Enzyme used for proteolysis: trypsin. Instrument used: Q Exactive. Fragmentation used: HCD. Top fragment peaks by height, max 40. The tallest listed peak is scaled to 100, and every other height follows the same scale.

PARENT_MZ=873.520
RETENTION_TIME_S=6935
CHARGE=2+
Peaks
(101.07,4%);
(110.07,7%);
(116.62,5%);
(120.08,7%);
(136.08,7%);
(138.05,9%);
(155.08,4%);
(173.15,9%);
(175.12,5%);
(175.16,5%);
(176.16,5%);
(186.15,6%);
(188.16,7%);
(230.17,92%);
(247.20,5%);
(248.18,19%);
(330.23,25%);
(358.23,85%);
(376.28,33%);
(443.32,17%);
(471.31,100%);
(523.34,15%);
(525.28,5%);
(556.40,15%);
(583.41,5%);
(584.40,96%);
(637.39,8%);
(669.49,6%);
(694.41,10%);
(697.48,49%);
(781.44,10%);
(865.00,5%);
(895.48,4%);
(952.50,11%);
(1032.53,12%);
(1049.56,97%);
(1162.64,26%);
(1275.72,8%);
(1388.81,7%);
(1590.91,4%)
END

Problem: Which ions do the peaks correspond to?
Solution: 376.28: y1, 523.34: y2, 637.39: y3, 694.41: y4, 781.44: y5, 895.48: y6, 952.50: y7, 1049.56: y8, 525.28: y8++, 1162.64: y9, 1275.72: y10, 1388.81: y11, 358.23: b1, 471.31: b2, 584.40: b3, 697.48: b4, 1032.53: y8-NH3, 330.23: a1, 443.32: a2, 556.40: a3, 669.49: a4, 865.00: precursor-NH3++, 155.08: PG internal, 101.07: immonium Q, 120.08: immonium F, 230.17: cleaved tag

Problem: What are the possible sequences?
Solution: (+229.16)-QLILPGNSGNFK(+229.16) (prob. 99%)